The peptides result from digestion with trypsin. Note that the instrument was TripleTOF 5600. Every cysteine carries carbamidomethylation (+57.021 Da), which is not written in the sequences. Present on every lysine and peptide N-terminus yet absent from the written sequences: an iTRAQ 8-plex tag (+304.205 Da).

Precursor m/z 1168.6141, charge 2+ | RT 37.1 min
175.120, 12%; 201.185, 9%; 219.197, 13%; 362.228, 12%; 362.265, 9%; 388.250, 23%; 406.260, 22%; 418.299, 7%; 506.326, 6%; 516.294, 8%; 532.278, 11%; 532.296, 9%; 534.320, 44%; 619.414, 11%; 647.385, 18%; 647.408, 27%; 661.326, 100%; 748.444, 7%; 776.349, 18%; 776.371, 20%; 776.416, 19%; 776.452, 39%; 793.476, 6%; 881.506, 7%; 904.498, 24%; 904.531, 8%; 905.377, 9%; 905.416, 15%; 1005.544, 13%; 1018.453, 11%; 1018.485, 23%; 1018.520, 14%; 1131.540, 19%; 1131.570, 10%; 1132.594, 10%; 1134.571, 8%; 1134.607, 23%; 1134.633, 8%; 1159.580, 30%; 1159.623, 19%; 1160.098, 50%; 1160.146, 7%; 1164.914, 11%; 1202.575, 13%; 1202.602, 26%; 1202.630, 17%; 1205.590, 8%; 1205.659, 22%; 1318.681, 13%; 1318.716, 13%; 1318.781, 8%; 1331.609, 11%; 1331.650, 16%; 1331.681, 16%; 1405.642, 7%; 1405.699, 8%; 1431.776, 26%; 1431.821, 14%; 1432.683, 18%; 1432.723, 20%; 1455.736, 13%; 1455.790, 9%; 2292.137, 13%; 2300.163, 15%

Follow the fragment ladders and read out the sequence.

The precursor is at m/z 1168.6141, its charge is 2+, and its neutral mass is 2335.214 Da.

Stepping through the y ions from the C-terminus, beginning from water plus a proton (19.018):
y1 175.120: +156.102 = R
y ion 532.278: +357.158 = a gap that this step does not resolve
y ion 661.326: +129.048 = E
y ion 776.349: +115.023 = D
y ion 1018.485: +242.136 = a mass that would fit E + L/I
y ion 1131.570: +113.085 = L/I
y ion 1202.602: +71.032 = A
y ion 1331.650: +129.048 = E
y ion 1432.683: +101.033 = T
From the last y ion to the whole peptide (MH+): 903.54 = a gap that this step does not resolve

b series (read from the N-terminus; start 1.007, a proton):
b1 406.260: +405.253 = T with the terminal +304.21
b2 534.320: +128.060 = Q
b3 647.408: +113.088 = L/I
b4 776.452: +129.044 = E
b5 904.498: +128.046 = Q
b6 1005.544: +101.046 = T
b7 1134.607: +129.063 = E
b9 1318.716: +184.109 = a mass that would fit A + L/I

Together the steps give TQLEQTEAL<242.136>DE<357.158>R, with each open stretch written as its mass. Each L may be isoleucine.

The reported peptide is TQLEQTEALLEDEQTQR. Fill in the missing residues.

242.136 = LE (calculated 242.127)
357.158 = QTQ (calculated 357.165)
Peptide mass: 2335.181 Da (calculated).

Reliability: 99%
Peak identities:
175.120  y1
406.260  b1
506.326  a2
532.278  y4
534.320  b2
619.414  a3
647.408  b3
661.326  y5
776.349  y6
776.452  b4
904.498  b5
1005.544  b6
1018.485  y8
1131.570  y9
1134.607  b7
1159.580  precursor-H2O(2+)
1160.098  precursor-NH3(2+)
1202.602  y10
1318.716  b9
1331.650  y11
1431.821  b10
1432.683  y12